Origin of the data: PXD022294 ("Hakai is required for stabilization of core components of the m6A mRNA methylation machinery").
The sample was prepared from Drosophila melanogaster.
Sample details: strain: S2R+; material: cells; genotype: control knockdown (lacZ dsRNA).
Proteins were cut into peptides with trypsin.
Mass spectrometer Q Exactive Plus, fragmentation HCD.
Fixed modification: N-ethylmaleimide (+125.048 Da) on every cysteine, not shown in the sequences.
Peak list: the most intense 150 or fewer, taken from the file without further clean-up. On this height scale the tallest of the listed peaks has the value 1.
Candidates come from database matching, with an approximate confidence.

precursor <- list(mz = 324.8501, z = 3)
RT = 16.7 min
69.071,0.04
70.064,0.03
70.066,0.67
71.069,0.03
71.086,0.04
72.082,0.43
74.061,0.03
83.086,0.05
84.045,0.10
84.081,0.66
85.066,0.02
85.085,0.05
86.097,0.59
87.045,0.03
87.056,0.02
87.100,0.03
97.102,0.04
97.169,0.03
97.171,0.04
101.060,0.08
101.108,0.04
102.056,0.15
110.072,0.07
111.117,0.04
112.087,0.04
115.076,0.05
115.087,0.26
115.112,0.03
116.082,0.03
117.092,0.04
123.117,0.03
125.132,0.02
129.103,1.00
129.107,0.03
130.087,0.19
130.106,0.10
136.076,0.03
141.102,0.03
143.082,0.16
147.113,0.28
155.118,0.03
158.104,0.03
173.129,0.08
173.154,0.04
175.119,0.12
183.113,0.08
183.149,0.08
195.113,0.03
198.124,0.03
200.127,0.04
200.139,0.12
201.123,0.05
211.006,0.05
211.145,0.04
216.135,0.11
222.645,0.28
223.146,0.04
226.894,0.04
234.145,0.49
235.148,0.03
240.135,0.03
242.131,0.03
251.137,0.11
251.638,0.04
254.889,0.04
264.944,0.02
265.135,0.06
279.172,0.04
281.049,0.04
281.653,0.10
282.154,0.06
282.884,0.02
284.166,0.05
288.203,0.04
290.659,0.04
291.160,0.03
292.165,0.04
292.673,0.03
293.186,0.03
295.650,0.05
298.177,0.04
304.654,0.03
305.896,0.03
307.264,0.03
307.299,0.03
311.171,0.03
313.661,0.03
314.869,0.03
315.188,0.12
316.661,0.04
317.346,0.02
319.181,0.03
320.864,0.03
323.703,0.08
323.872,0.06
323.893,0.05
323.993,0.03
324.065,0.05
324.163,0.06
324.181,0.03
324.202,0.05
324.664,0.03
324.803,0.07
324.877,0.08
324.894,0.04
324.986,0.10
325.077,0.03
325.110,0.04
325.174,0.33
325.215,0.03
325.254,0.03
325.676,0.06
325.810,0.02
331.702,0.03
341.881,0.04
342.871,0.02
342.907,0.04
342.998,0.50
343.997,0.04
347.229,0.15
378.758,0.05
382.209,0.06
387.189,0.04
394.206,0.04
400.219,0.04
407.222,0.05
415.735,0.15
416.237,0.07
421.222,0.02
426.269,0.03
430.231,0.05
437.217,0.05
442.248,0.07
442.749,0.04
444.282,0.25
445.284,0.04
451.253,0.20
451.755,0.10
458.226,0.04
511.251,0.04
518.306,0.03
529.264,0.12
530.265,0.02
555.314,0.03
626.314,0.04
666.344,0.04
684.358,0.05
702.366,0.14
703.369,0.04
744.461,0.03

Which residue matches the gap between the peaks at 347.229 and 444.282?
Taking the difference yields 97.053, in agreement with proline (P), residue mass 97.053.

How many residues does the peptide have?
9 residues.

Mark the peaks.
y1: 147.11
y1 2+: 74.06
y2: 234.15
y3: 347.23
y4: 444.28
y4 2+: 222.65
y6: 702.37
y7 2+: 415.74
y8 2+: 451.25
b2: 143.08
b4: 400.22
b5: 529.26
b5 2+: 265.14
b6: 626.31
b6 2+: 313.66
y1-H2O: 129.10
y1-NH3: 130.09
y2-H2O: 216.14
y4-H2O: 426.27
y5-H2O: 555.31
y6-H2O: 684.36
y7-NH3 2+: 407.22
y8-H2O 2+: 442.25
b4-H2O: 382.21
b5-H2O: 511.25
b6-H2O 2+: 304.65
a2: 115.09
int(LS-CO): 173.13
int(LS-H2O): 183.11
int(PL-CO): 183.15
int(AK): 200.14
int(LS): 201.12
int(PL): 211.15
int(PLS): 298.18
int(KEE): 387.19
int(AKEE): 458.23
P immonium: 70.07
E-H2O immonium: 84.05
K-NH3 immonium: 84.08
L/I immonium: 86.10
K immonium: 101.11
E immonium: 102.06
P immonium 13C: 71.07
K-NH3 immonium 13C: 85.09
L/I immonium 13C: 87.10
y1-H2O 13C: 130.11
y4 2+ 13C: 223.15
y2 13C: 235.15
y7 2+ 13C: 416.24
y8-H2O 2+ 13C: 442.75
y4 13C: 445.28
y8 2+ 13C: 451.76
b5 13C: 530.27
y6 13C: 703.37

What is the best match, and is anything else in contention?
AAKEEPLSK
How sure: very high
Could also be: none found

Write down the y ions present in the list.
y1, y2, y3, y4, y6, y7 and y8.

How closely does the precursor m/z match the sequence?
Calculated m/z 324.8502 implies an error of -0.3 ppm.

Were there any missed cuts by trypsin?
The missed-cleavage count is 1, with no cut after K3.

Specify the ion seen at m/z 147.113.
m/z 147.113 = y1; the last residue (K), charge 1+.